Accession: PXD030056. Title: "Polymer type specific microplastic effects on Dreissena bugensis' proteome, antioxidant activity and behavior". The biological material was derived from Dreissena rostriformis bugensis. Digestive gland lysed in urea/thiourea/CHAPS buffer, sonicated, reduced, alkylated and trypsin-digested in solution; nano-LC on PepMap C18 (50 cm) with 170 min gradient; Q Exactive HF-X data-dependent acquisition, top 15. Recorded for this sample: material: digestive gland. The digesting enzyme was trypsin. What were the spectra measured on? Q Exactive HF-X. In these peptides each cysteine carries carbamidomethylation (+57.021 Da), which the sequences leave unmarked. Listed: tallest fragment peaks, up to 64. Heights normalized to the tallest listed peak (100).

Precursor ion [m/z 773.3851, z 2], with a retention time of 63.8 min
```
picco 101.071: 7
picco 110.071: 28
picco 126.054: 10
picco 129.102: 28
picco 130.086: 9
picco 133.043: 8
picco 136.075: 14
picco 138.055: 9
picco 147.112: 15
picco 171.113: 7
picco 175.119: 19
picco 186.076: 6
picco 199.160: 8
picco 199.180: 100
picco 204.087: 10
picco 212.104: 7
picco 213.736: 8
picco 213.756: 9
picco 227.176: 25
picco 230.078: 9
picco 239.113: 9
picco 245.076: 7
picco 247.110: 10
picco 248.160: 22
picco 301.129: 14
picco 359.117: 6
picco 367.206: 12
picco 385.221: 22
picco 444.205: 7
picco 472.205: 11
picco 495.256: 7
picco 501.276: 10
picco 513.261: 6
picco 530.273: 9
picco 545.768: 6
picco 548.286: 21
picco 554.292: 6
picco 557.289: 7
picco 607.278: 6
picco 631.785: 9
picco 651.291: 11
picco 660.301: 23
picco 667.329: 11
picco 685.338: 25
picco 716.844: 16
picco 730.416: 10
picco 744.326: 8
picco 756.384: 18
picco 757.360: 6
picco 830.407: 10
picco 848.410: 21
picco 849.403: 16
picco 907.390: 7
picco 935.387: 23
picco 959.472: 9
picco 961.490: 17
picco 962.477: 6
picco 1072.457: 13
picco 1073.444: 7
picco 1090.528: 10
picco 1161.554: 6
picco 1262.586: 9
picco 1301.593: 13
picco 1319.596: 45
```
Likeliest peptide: LLGGDELYHYHTK (prob. 99%)
Chemical formula: C71H104N18O21
Theoretical neutral mass: 1544.7623 Da
Intensity explained: 66%
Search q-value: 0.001
From protein: Phytanoyl-CoA dioxygenase (DPMN_145385, A0A9D4F5X2)
Residues: 104-116
Observed mass: 1544.756 Da
Residues whose order the peaks leave open: G4-D5
Ions assigned: 199.180 (a2), 1319.596 (y11), 129.102 (y1-H2O), 110.071 (immonium H), 227.176 (b2), 685.338 (y5), 660.301 (y11^2+), 385.221 (y3), 248.160 (y2), 548.286 (y4), 848.410 (y6), 961.490 (y7), 716.844 (y12^2+), 147.112 (y1), 301.129 (internal-YH), 136.075 (immonium Y), 1301.593 (y11-H2O), 367.206 (y3-H2O), 667.329 (y5-H2O), 651.291 (y11-H2O^2+), 1090.528 (y8), 1262.586 (y10), 239.113 (internal-HT), 631.785 (y10^2+), 530.273 (y4-H2O), 130.086 (y1-NH3), 230.078 (internal-GGD), 245.076 (internal-DE), 171.113 (internal-LG), 1161.554 (b10), 359.117 (internal-GGDE), 545.768 (y8^2+)